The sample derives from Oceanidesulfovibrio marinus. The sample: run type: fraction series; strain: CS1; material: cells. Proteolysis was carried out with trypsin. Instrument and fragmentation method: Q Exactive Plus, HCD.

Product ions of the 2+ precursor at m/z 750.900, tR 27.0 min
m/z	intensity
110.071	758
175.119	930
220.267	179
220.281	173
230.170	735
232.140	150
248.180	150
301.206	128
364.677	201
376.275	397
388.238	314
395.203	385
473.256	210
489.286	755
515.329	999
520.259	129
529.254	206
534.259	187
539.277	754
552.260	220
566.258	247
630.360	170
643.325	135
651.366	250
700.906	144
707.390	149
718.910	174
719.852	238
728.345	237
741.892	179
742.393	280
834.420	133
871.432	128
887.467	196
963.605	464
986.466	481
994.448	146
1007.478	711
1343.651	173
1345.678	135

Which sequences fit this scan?
#1 (+229.16)-YSYVEDAIVGR [99%]

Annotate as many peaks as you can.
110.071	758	n/a
175.119	930	y1
220.267	179	n/a
220.281	173	n/a
230.170	735	whole tag
232.140	150	y2
248.180	150	n/a
301.206	128	n/a
364.677	201	n/a
376.275	397	n/a
388.238	314	n/a
395.203	385	n/a
473.256	210	n/a
489.286	755	n/a
515.329	999	y5
520.259	129	n/a
529.254	206	n/a
534.259	187	n/a
539.277	754	n/a
552.260	220	n/a
566.258	247	n/a
630.360	170	y6
643.325	135	b3
651.366	250	n/a
700.906	144	n/a
707.390	149	n/a
718.910	174	n/a
719.852	238	n/a
728.345	237	n/a
741.892	179	p-H2O²⁺
742.393	280	b4
834.420	133	n/a
871.432	128	b5
887.467	196	n/a
963.605	464	n/a
986.466	481	b6
994.448	146	n/a
1007.478	711	n/a
1343.651	173	n/a
1345.678	135	n/a